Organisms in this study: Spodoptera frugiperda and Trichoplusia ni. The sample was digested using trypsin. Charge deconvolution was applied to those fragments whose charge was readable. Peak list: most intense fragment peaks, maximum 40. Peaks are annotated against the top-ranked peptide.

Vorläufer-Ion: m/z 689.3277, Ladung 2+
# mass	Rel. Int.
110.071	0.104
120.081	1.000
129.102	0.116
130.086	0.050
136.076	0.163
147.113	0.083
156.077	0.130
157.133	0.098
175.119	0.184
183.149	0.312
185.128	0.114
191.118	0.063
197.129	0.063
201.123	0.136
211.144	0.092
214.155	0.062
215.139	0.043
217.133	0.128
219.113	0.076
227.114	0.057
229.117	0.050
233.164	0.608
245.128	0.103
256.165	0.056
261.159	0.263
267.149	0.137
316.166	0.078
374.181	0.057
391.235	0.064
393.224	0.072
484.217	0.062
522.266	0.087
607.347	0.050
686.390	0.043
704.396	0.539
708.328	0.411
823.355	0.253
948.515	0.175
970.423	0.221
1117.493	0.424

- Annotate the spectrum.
  y1 +R 175.119
y3 +AF 393.224
y4 +E 522.266
y6 +GE 708.328
y7 +D 823.355
y8 +F 970.423
y9 +F 1117.493
b2 +FI 261.159
a2 233.164
int AF-CO 191.118
int AF 219.113
F immonium 120.081

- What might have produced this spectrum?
  FIFFDGEEAFR
Reliability: 99%

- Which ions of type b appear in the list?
  b2.

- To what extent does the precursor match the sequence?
  Calc. m/z 689.3273, error +0.5 ppm.

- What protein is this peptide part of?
  Glutaminyl-peptide cyclotransferase (LOC118264153, A0A9R0CXC6, Spodoptera frugiperda), residues 175 to 185; it is shared, with other genes numbering 2.